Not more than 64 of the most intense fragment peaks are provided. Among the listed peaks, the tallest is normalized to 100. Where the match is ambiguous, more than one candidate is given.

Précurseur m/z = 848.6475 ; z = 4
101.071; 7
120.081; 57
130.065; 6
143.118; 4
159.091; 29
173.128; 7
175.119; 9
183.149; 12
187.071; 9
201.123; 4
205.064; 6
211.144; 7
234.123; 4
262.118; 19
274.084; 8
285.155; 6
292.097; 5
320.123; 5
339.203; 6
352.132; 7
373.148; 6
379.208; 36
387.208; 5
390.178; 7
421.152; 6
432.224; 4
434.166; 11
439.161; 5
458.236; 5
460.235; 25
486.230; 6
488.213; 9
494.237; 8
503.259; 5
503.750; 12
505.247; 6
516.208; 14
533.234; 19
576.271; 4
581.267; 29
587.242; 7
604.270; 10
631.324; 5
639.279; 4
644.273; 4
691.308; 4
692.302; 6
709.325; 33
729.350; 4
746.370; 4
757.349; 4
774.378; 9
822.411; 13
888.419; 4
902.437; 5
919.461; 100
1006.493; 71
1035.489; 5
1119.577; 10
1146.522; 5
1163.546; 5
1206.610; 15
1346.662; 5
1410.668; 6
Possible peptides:
  GDFNVAGLNFQWGEEGIFGM[Oxidation]SLSPLQSDGFR 0.99
Monoisotopic mass: 3390.5615 Da
Explained intensity: 91%
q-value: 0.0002
Precursor neutral mass: 3390.561 Da
Ion assignments: 101.071 (imm(Q)) | 120.081 (imm(F)) | 159.091 (imm(W)) | 173.128 (int. SL-CO) | 175.119 (y1) | 183.149 (int. PL-CO) | 187.071 (int. GE) | 201.123 (int. SL) | 205.064 (int. GM[Oxidation]) | 211.144 (int. PL) | 234.123 (int. FN-CO) | 262.118 (int. FN) | 274.084 (int. GM[Oxidation]S-H2O) | 285.155 (int. NVA) | 292.097 (int. GM[Oxidation]S) | 320.123 (b3) | 339.203 (int. PLQ) | 352.132 (int. FGM[Oxidation]) | 373.148 (int. WGE) | 379.208 (y3) | 390.178 (int. NFQ) | 432.224 (int. FNVA) | 434.166 (b4) | 439.161 (int. FGM[Oxidation]S) | 460.235 (y8^2) | 494.237 (y4) | 503.259 (int. LNFQ) | 503.750 (y9^2) | 516.208 (b5-NH3) | 533.234 (b5) | 581.267 (y5) | 587.242 (b6-NH3) | 604.270 (b6) | 644.273 (b7-NH3) | 691.308 (y6-H2O) | 692.302 (y6-NH3) | 709.325 (y6) | 757.349 (b8-NH3) | 774.378 (b8) | 822.411 (y7) | 888.419 (b9) | 902.437 (y8-NH3) | 919.461 (y8) | 1006.493 (y9) | 1035.489 (b10) | 1119.577 (y10) | 1146.522 (b11-NH3) | 1163.546 (b11) | 1206.610 (y11) | 1346.662 (y13-CH4SO) | 1410.668 (y13)

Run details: Species: Aedes aegypti aegypti. Eggshells enriched by Dounce homogenization and filtration, extracted in 6 M guanidine HCl, ethanol precipitated, run 1 cm into SDS-PAGE gel, in-gel trypsin/LysC digestion, Q Exactive Plus nanoESI LC-MS/MS. Sample conditions: material: eggshell from mature ovarian follicles; extract: 6 M guanidine hydrochloride extraction, gel band; time: 4 days after blood meal. The digest was prepared with trypsin. Data acquired on Q Exactive Plus.